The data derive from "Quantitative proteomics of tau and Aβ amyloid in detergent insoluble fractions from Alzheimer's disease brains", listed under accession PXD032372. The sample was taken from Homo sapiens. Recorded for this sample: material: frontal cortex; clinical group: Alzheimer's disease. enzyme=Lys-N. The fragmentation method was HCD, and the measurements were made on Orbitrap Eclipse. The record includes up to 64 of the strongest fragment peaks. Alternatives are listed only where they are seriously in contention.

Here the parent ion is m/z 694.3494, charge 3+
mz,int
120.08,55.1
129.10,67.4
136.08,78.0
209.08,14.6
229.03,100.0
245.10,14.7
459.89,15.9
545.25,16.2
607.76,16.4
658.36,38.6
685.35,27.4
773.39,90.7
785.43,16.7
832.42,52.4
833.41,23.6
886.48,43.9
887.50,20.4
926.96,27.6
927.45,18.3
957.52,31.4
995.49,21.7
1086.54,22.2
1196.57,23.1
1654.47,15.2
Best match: KEQLGEFYEALDC[Carbamidomethyl]LRIP (very strong, 99%)
Modified residues: carbamidomethylation on C13
Formula: C93H145N23O29S
Calculated monoisotopic mass: 2080.0299 Da
Matched intensity: 59%
Backbone bonds with an ion: 8 of 16
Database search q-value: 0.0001
Protein match: Alpha-1-acid glycoprotein 1 (ORM1, P02763)
Protein positions: 153-169
Taxon: Homo sapiens
Precursor neutral mass: 2080.026 Da
Order taken from the database: K1-E6, C13-R15, I16-P17
Matched peaks:
120.08 Imm-F
136.08 Imm-Y
545.25 DC[Carbamidomethyl]LR internal
658.36 y5
685.35 b6
773.39 y6
832.42 b7
886.48 y7
926.96 b15²⁺
957.52 y8
995.49 b8
1086.54 y9